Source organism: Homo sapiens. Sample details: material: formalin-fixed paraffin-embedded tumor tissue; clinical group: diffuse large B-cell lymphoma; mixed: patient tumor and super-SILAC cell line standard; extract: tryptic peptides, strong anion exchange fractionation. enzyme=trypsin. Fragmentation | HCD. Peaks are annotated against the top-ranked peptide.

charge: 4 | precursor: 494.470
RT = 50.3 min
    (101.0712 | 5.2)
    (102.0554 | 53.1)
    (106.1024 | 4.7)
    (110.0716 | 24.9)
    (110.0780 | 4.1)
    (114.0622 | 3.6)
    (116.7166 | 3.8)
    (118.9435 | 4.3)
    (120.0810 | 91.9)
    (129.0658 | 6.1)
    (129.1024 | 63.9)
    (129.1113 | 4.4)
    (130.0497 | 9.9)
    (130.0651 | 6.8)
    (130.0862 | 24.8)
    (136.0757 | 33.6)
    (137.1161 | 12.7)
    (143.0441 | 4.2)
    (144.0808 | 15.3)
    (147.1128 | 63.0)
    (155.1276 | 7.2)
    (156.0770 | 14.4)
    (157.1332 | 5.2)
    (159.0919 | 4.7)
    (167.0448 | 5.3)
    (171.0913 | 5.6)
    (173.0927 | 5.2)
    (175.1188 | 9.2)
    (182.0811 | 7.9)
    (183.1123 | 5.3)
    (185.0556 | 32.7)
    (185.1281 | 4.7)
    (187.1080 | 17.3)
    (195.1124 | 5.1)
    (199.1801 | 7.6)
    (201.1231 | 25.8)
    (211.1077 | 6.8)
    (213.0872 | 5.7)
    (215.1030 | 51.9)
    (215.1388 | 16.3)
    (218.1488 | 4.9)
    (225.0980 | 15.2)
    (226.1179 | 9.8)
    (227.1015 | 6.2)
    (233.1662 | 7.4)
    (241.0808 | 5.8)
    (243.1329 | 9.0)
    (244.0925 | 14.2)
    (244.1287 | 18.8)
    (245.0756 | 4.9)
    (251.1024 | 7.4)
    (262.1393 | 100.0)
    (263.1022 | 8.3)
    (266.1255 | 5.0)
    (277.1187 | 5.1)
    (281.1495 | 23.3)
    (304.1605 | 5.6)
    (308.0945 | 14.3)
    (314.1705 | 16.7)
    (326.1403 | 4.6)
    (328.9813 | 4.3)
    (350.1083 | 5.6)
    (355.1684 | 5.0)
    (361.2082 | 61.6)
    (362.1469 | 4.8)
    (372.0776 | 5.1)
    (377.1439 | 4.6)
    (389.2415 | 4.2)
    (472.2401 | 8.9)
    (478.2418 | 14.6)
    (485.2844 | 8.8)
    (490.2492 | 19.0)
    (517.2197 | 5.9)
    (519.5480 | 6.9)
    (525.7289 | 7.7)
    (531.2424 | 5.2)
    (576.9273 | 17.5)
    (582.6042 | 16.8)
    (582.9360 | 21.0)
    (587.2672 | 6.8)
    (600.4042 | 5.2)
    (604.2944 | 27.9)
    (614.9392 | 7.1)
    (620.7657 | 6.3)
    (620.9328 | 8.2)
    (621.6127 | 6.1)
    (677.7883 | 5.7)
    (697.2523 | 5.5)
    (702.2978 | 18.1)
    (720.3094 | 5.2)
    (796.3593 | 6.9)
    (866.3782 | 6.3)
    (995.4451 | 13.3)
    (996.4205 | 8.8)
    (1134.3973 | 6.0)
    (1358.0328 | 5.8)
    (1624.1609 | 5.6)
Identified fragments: 147.1128: y1, 262.1393: y2, 361.2082: y3, 490.2492: y4, 604.2944: y5, 582.6042: y14 3+, 129.1024: y1-H2O, 130.0862: y1-NH3, 244.1287: y2-H2O, 472.2401: y4-H2O, 587.2672: y5-NH3, 702.2978: y6-NH3, 796.3593: y13-NH3 2+, 350.1083: b3-NH3, 377.1439: FDN internal, 101.0712: Q immonium, 102.0554: E immonium, 110.0716: H immonium, 120.0810: F immonium, 582.9360: y14 3+ isotope
Putative peptide: N[Deamidated]NHQEDKIEFDNEVDK
Confidence: 50%
Could also be: NN[Deamidated]HQEDKIEFDNEVDK 30%; NNHQ[Deamidated]EDKIEFDNEVDK 5%; none of these 15%
Localization is not certain.
Protein: Receptor-type tyrosine-protein phosphatase C (PTPRC, P08575)
Position in protein: 1239-1254
Protein's organism: Homo sapiens